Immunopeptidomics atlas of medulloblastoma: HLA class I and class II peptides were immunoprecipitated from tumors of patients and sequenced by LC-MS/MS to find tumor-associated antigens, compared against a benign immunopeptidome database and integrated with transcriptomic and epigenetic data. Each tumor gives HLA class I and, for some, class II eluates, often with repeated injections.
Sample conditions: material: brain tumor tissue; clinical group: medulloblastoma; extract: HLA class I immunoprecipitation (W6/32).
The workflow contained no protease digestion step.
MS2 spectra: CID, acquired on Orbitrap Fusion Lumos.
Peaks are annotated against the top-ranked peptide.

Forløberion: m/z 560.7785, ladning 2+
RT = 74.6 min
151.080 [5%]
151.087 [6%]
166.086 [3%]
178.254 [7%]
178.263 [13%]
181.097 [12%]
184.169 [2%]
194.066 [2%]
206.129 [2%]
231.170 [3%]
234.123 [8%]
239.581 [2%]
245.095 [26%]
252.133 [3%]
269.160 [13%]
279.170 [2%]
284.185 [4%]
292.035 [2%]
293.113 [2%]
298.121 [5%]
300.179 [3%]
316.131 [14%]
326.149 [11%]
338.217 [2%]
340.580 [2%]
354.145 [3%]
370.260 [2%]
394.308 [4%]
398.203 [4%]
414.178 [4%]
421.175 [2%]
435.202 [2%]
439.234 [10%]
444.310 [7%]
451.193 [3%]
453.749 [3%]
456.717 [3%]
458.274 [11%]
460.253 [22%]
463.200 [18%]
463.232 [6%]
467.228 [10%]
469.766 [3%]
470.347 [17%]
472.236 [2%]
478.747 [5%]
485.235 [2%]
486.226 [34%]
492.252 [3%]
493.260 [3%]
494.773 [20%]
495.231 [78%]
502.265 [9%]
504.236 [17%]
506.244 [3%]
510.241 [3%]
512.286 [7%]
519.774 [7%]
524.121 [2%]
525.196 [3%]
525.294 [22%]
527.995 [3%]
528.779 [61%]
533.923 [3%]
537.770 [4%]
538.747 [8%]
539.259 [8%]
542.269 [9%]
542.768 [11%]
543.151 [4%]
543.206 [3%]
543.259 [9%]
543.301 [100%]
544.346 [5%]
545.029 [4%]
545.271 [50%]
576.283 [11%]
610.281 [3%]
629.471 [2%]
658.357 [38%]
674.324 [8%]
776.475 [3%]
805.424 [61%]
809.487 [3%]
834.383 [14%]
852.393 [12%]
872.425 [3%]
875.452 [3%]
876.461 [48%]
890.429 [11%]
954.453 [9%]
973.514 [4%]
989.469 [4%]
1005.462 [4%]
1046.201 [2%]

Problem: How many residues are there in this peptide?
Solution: 9 residues in total.

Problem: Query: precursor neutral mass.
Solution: 1119.542 Da, where the mass equals 2 times (m/z − 1.00728).

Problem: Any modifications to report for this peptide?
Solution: Yes. On the peptide: oxidation on M1.

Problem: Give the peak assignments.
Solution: b2-CH4SO (181.097); b2 (245.095); b3-CH4SO (252.133); y2 (269.160); b3-H2O (298.121); b3 (316.131); y3 (398.203); int. FEH (414.178); a4 (435.202); b4 (463.200); b8-H2O(2+) (486.226); b8(2+) (495.231); b5-CH4SO (512.286); precursor-CH4SO(2+) (528.779); y4 (545.271); b5 (576.283); y5 (658.357); y6 (805.424); b7-H2O (834.383); b7 (852.393); y7 (876.461); y8 (973.514)

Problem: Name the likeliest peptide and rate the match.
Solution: M(ox)PAFIFEHI
Match confidence: 0.99
Other contenders: none in contention

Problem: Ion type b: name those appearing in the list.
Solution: b2, b3, b4, b5, b7 and b8.